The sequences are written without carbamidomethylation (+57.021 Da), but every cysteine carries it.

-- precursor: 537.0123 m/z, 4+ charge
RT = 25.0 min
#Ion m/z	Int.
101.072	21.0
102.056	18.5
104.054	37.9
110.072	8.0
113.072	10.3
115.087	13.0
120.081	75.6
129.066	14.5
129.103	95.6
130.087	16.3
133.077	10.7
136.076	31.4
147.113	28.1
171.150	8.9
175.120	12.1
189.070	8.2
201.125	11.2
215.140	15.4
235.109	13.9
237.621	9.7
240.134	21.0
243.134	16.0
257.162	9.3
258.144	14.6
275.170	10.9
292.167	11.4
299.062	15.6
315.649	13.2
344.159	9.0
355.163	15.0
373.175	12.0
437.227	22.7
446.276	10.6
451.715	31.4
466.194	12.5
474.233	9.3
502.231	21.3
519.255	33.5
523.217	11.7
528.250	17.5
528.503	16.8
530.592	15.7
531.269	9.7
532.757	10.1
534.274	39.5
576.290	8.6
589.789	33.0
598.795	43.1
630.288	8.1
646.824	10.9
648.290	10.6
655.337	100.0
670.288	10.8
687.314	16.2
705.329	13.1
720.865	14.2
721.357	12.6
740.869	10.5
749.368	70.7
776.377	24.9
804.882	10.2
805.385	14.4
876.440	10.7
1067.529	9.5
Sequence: EKDFQGMLEYKKEDEQK 0.99
Modifications: none | Formula: C93H145N23O33S | Theoretical neutral mass: 2144.0096 Da | Precursor error: +4.9 ppm | Explained intensity: 77% | Cleavages seen: 11 of 16 | Species: Homo sapiens | Order taken from the database: E1-K2, F4-Q5, Y10-K11, E13-E15
Annotation: 147.113 is y1 | 275.170 is y2 | 776.377 is y6 | 1067.529 is y8 | 534.274 is y8(2+) | 598.795 is y9(2+) | 655.337 is y10(2+) | 437.227 is y10(3+) | 720.865 is y11(2+) | 258.144 is b2 | 373.175 is b3 | 648.290 is b5 | 705.329 is b6 | 749.368 is b12(2+) | 129.103 is y1-18 | 130.087 is y1-17 | 257.162 is y2-18 | 589.789 is y9-18(2+) | 646.824 is y10-17(2+) | 240.134 is b2-18 | 355.163 is b3-18 | 502.231 is b4-18 | 630.288 is b5-18 | 315.649 is b5-18(2+) | 687.314 is b6-18 | 344.159 is b6-18(2+) | 740.869 is b12-17(2+) | 804.882 is b13-18(2+) | 805.385 is b13-17(2+) | 102.056 is a1 | 532.757 is parent-17(4+) | 189.070 is internal GM | 215.140 is internal LE-28 | 243.134 is internal LE | 292.167 is internal YK | 519.255 is internal KDFQ | 101.072 is imm Q | 104.054 is imm M | 120.081 is imm F | 136.076 is imm Y

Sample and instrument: Species of origin: Homo sapiens. Recorded for this sample: strain: HUVEC; material: endothelial cell lysate immunoprecipitate; treatment: VEGF; time: 60 min; method: nanoLC-MS/MS Q Exactive, label-free DDA. Enzymatic digestion was performed using trypsin. Peptides were fragmented with HCD.